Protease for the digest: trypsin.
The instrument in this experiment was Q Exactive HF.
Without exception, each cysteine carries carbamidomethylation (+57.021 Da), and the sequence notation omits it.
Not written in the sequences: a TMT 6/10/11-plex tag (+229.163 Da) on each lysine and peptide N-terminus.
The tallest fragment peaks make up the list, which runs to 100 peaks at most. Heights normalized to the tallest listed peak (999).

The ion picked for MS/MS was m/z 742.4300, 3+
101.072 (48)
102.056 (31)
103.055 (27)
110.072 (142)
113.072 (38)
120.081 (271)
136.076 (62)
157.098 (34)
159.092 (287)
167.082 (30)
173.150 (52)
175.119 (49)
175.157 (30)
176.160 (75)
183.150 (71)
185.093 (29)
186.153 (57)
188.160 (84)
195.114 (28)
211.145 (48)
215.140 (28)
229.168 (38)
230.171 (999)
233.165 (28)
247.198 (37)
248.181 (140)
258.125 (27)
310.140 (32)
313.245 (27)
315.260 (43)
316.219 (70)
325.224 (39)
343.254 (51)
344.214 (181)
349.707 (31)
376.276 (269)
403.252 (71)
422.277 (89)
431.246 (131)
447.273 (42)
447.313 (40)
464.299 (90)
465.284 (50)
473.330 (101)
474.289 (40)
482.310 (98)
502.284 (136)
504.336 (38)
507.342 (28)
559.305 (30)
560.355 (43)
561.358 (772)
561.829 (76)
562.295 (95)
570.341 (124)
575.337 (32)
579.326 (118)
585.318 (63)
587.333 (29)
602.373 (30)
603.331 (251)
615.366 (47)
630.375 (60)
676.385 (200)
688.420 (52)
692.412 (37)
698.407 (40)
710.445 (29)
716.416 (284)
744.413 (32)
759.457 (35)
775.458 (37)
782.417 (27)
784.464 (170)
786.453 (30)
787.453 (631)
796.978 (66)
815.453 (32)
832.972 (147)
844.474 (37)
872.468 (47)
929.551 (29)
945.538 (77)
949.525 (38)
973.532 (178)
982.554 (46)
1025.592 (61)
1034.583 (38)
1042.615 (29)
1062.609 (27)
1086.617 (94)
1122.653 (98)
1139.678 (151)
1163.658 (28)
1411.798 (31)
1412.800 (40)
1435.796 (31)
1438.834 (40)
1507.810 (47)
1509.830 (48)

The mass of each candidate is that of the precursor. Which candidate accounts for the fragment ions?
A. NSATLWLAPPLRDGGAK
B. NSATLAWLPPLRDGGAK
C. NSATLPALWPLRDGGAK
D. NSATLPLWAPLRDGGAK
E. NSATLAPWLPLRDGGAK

(B)
Looking at matched b and y ions, we get 16 for A, 19 for B, 14 for C, 14 for D and 15 for E.

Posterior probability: 0.90
Explained peaks: 159.09 [imm W], 183.15 [internal LP-CO], 195.11 [internal PP], 211.15 [internal LP], 215.14 [internal TL], 230.17 [intact tag], 258.13 [internal AW], 316.22 [a1], 344.21 [b1], 376.28 [y1], 403.25 [a2], 431.25 [b2], 447.31 [y2], 464.30 [internal PPLR], 474.29 [a3], 502.28 [b3], 504.34 [y3], 561.36 [y4], 561.83 [y9-NH3²⁺], 570.34 [y9²⁺], 575.34 [a4], 579.33 [internal PPLRD], 585.32 [b4-H2O], 603.33 [b4], 676.39 [y5], 688.42 [a5], 698.41 [b5-H2O], 716.42 [b5], 759.46 [a6], 775.46 [b12²⁺], 787.45 [b6], 815.45 [y6-NH3], 832.97 [b13²⁺], 945.54 [a7], 973.53 [b7], 1025.59 [y8-NH3], 1042.62 [y8], 1086.62 [b8], 1122.65 [y9-NH3], 1139.68 [y9], 1438.83 [y11]